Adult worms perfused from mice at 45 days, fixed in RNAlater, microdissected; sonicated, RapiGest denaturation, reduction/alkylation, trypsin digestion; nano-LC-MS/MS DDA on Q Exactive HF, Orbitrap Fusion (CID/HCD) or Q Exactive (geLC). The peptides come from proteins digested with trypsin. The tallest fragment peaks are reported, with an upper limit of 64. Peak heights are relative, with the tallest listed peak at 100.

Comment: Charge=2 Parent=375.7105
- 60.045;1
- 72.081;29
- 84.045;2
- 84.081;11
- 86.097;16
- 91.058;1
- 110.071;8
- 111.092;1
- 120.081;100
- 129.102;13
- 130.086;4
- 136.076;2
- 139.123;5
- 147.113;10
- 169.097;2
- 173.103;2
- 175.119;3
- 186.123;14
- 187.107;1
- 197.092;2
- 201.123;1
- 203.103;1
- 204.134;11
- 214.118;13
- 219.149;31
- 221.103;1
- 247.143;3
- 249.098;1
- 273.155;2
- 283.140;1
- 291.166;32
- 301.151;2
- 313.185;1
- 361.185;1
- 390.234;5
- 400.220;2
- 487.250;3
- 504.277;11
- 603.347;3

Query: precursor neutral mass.
First m/z − 1.00728, then × 2: 749.406 Da.

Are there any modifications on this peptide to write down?
No, there is none to report.

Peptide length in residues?
Residues: 7.

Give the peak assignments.
y1 +K: 147.113
y2 +G: 204.134
y3 +S: 291.166
y4 +V: 390.234
y5 +N: 504.277
y6 +V: 603.347
b2 +FV: 247.143
b3 +N: 361.185
y1-H2O: 129.102
y1-NH3: 130.086
y2-H2O: 186.123
y2-NH3: 187.107
y3-H2O: 273.155
y5-NH3: 487.250
a2: 219.149
VN internal: 214.118
NVS-H2O internal: 283.140
NVS internal: 301.151
VNV internal: 313.185
VNVS internal: 400.220
S immonium: 60.045
V immonium: 72.081
K-NH3 immonium: 84.081
F immonium: 120.081

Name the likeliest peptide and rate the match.
  FVNVSGK - 0.99

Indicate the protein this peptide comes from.
Fimbrin (FM, Q26574), residues 470 to 476; it is shared, with other genes numbering 1.

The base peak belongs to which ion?
What appears at m/z 120.081 is F immonium, namely the immonium ion of phenylalanine.